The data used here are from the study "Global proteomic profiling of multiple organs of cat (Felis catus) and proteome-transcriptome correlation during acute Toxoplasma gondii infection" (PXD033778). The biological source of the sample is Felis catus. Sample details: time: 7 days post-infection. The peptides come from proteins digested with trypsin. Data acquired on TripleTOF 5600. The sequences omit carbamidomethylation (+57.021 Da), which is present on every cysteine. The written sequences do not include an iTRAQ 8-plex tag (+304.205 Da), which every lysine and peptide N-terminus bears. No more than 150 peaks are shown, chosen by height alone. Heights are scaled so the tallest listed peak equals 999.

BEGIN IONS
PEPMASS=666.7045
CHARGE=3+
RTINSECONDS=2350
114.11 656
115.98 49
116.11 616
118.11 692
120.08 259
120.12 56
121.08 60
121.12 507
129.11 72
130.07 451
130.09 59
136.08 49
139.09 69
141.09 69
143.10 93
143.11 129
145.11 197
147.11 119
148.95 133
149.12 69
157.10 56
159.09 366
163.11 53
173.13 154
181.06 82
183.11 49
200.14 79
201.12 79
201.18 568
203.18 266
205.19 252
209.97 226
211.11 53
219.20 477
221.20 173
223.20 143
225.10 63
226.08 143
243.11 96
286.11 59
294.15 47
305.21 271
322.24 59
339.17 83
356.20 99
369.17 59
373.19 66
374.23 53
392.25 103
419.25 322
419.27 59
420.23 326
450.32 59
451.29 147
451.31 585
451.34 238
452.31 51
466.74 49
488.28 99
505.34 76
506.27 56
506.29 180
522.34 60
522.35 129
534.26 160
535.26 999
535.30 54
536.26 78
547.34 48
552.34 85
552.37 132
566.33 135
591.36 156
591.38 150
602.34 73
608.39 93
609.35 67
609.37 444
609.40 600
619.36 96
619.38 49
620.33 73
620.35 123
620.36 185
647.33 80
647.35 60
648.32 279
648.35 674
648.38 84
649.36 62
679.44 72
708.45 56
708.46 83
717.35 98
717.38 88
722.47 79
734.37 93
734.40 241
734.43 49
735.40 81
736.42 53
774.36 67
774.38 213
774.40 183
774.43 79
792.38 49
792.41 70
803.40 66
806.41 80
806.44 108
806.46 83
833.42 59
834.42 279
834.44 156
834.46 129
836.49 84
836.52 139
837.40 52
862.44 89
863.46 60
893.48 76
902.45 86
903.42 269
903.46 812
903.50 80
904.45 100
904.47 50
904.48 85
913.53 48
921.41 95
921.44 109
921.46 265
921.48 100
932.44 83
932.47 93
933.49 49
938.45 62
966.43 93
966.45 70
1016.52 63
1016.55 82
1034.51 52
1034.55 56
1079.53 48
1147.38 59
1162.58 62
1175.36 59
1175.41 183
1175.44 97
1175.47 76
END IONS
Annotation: 451.31 is y1; 552.37 is y2; 609.40 is y3; 722.47 is y4; 836.52 is y5; 535.26 is b2; 648.35 is b3; 834.44 is b4; 921.46 is b5; 1034.55 is b6; 1162.58 is b7; 591.38 is y3-H2O; 903.46 is b5-H2O; 1016.55 is b6-H2O; 392.25 is a1; 620.36 is a3; 806.44 is a4; 159.09 is imm(W); 305.21 is tag ion; 114.11 is reporter ion; 116.11 is reporter ion; 118.11 is reporter ion; 120.12 is reporter ion; 121.12 is reporter ion; 536.26 is b2 M+1; 904.47 is b5-H2O M+1
What it could be:
1) DDLWSIQNLGTK (prob. 0.99)
Modifications: only the fixed ones
Formula: C75[13C]14H144N22[15N]2O27
Explained intensity: 37%
Bond coverage: 10 of 11
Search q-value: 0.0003
Order not fixed by the main ion series: D1-D2